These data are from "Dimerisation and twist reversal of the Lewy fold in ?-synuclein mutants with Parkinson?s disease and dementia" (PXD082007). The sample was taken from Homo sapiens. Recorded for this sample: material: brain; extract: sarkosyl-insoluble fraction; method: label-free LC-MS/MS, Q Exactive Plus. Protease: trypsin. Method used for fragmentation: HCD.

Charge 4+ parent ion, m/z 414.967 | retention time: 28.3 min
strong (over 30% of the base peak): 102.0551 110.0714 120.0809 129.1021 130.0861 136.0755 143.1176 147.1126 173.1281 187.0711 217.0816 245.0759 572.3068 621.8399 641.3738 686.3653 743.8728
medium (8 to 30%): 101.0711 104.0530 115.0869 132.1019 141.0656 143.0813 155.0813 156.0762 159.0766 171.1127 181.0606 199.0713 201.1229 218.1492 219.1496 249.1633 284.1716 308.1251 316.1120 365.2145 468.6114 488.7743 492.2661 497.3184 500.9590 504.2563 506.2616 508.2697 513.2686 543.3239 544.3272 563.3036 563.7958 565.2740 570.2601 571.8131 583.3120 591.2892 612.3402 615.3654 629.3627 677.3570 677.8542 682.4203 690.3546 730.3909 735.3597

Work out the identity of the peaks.
101.07 Imm-Q, 102.06 Imm-E, 104.05 Imm-M, 129.10 y1-H2O, 130.09 y1-NH3, 143.12 a2, 147.11 y1, 171.11 b2, 249.16 y4^2+, 316.11 internal-ADE, 497.32 y4, 504.26 b14^3+, 508.27 y9^2+, 563.30 y10-H2O^2+, 563.80 y10-NH3^2+, 572.31 y10^2+, 621.84 y11^2+, 641.37 y6, 677.36 y12-H2O^2+, 677.85 y12-NH3^2+, 686.37 y12^2+, 735.36 y13-NH3^2+, 743.87 y13^2+

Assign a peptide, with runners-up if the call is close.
{"VADEVQRSMGSPRPK": "almost certain"}

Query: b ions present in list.
b2 and b14.